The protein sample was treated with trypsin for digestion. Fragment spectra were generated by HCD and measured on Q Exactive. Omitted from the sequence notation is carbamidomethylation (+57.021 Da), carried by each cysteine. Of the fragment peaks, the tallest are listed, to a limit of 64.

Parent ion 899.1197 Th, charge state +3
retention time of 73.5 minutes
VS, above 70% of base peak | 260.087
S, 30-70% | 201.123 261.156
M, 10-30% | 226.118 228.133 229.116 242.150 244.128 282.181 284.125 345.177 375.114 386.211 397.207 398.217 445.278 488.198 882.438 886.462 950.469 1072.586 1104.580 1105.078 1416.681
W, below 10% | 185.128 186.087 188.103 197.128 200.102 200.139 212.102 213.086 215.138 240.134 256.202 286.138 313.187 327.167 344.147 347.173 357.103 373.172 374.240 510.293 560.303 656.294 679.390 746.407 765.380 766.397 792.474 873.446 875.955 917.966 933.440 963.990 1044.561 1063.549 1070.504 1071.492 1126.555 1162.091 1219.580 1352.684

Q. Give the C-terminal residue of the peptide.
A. K (lysine).

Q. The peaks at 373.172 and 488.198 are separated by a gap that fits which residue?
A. That is a gap of 115.026, so it matches aspartate (D) (residue mass 115.027).

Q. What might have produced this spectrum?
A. SGDIDPAIIFHLHDTLGM(+15.99)SVDAINK
Posterior probability: 99%

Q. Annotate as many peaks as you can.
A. 260.09 -> b3 | 261.16 -> y2 | 282.18 -> int. PAI | 1105.08 -> y20++ 13C | 445.28 -> y4 | 284.13 -> int. DPA | 345.18 -> a4 | 1072.59 -> y20-CH4SO++ | 1104.58 -> y20++ | 244.13 -> y2-NH3 | 488.20 -> b5 | 398.22 -> int. IFH | 1416.68 -> y13 | 397.21 -> int. IDPA | 886.46 -> y9-CH4SO | 950.47 -> y9 | 560.30 -> y5 | 679.39 -> int. PAIIFH | 374.24 -> y3 | 344.15 -> int. DID | 1162.09 -> y21++ | 373.17 -> b4 | 656.29 -> b7 | 873.45 -> b16++ | 1063.55 -> y10 | 746.41 -> y7 | 765.38 -> y14++ | 286.14 -> int. GDI | 1352.68 -> y13-CH4SO | 933.44 -> y9-NH3 | 963.99 -> y17++

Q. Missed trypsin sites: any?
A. There are none.

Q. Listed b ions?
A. b3, b4, b5, b7 and b16.

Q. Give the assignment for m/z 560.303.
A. The annotation at m/z 560.303 is y5, which stands for the last 5 residues (DAINK), charge 1+.